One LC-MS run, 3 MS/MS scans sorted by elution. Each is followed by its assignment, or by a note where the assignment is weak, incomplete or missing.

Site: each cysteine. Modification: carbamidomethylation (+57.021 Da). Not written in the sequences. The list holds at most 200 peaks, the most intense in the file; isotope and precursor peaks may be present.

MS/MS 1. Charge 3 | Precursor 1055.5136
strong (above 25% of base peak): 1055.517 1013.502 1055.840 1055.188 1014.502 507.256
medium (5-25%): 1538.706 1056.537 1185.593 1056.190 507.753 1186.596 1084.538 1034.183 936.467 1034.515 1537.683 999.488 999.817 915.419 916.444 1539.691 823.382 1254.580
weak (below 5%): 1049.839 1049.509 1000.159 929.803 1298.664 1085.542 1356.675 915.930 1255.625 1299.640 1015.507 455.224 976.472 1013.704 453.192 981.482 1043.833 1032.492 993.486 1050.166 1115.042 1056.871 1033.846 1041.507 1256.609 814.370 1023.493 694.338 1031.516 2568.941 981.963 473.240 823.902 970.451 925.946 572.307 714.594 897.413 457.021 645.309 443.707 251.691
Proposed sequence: PAHM(+15.99)LQEISSSYTTTTTITAPPSGNEREK at M+1 (0.80) / PAH(+15.99)MLQEISSSYTTTTTITAPPSGNEREK at M+1 (0.05) / P(+15.99)AHMLQEISSSYTTTTTITAPPSGNEREK at M+1 (0.05)
Organism: Mus musculus
Fragment matches (first sequence): 453.192 b4 | 507.256 y9++ | 507.753 y9++ M+1 | 694.338 b6 | 823.382 b7 | 916.444 y8 | 936.467 b8 | 981.482 b18-NH3++ | 1013.502 y9 | 1014.502 y9 M+1 | 1015.507 y9 M+2 | 1023.493 b9 | 1033.846 prec-CH4SO+++ | 1034.183 prec-CH4SO+++ M+1 | 1034.515 prec-CH4SO+++ M+2 | 1049.509 prec-NH3+++ | 1049.839 prec-NH3+++ M+1 | 1050.166 prec-NH3+++ M+2 | 1084.538 y10 | 1085.542 y10 M+1 | 1185.593 y11 | 1186.596 y11 M+1 | 1298.664 y12 | 1299.640 y24++

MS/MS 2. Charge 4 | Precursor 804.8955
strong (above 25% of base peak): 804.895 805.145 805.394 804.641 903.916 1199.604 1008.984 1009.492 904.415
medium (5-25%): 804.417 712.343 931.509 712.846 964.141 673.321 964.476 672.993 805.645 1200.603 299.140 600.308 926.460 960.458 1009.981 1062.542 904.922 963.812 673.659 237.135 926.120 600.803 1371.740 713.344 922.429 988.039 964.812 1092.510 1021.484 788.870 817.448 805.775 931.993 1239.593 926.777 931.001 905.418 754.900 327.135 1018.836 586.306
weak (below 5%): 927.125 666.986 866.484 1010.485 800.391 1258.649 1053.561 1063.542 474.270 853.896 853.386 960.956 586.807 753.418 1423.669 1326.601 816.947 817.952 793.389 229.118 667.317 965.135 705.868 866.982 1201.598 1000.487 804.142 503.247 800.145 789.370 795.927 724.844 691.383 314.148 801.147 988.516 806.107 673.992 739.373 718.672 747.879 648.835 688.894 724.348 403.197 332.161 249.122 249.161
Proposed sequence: YYIGFRYVHPLTEEAIEEMERDGLER at M+1 (0.90)
Organism: Mus musculus | Stretches of unproven order: G4-V8, A15-E18, M19-D22, G23-R26
Fragment matches: 237.135 internal VH | 299.140 a2 | 327.135 b2 | 474.270 y4 | 503.247 y8++ | 600.308 b9++ | 648.835 b10++ | 672.993 y17+++ | 718.672 y18+++ | 724.348 y12++ | 724.844 y12++ M+1 | 788.870 y13++ | 789.370 y13++ M+1 | 800.145 prec-H2O++++ | 800.391 prec-NH3++++ | 804.641 prec++++ | 804.895 prec++++ M+1 | 805.145 prec++++ M+2 | 805.394 prec++++ M+3 | 853.386 y14++ | 903.916 y15++ | 904.415 y15++ M+1 | 904.922 y15++ M+2 | 905.418 y15++ M+3 | 926.120 y23+++ | 926.460 y23+++ M+1 | 960.458 y16++ | 960.956 y16++ M+1 | 963.812 y24+++ | 964.141 y24+++ M+1 | 964.476 y24+++ M+2 | 964.812 y24+++ M+3 | 1008.984 y17++ | 1009.492 y17++ M+1 | 1062.542 b8 | 1063.542 b8 M+1 | 1199.604 b9 | 1200.603 b9 M+1 | 1201.598 b9 M+2

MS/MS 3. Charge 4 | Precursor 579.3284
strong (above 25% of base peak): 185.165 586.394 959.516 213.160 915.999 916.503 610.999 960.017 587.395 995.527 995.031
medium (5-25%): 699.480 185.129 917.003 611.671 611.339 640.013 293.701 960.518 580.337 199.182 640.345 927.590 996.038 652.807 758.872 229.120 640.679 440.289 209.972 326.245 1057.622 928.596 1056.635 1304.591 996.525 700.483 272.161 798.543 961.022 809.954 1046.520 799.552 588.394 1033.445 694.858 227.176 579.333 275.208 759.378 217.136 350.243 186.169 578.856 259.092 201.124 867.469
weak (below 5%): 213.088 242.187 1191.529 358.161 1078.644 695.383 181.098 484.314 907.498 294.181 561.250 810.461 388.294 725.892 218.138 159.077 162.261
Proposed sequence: VLLASPDLQEAVEEVLPTLKK with a sodium ion in place of a proton (+21.982 Da); the site is not settled (0.90)
Organism: Mus musculus
Fragment matches: 159.077 internal AS | 185.129 internal LA | 185.165 a2 | 186.169 a2 M+1 | 199.182 internal LL-CO | 201.124 internal DL-CO | 213.088 internal PD | 213.160 b2 | 227.176 internal LL | 229.120 internal DL | 242.187 internal LK | 259.092 internal EE | 272.161 internal LAS | 275.208 y2 | 293.701 y5++ | 326.245 b3 | 350.243 y6++ | 358.161 internal VEE | 388.294 y3 | 440.289 internal PTLK | 484.314 b5 | 579.333 prec++++ | 586.394 y5 | 587.395 y5 M+1 | 588.394 y5 M+2 | 610.999 y16+++ | 611.339 y16+++ M+1 | 611.671 y16+++ M+2 | 640.013 y17+++ | 640.345 y17+++ M+1 | 640.679 y17+++ M+2 | 699.480 y6 | 700.483 y6 M+1 | 798.543 y7 | 799.552 y7 M+1 | 809.954 y14++ | 810.461 y14++ M+1 | 867.469 y15++ | 915.999 y16++ | 916.503 y16++ M+1 | 917.003 y16++ M+2 | 927.590 y8 | 928.596 y8 M+1 | 959.516 y17++ | 960.017 y17++ M+1 | 960.518 y17++ M+2 | 961.022 y17++ M+3 | 995.031 y18++ | 995.527 y18++ M+1 | 1056.635 y9

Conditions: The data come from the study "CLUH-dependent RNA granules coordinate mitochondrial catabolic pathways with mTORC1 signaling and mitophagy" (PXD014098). This sample is of Mus musculus origin. Sample details: material: primary hepatocytes; genotype: liver-specific Cluh knockout. Proteolysis: trypsin. The spectra come from Q Exactive, and fragmentation was by HCD.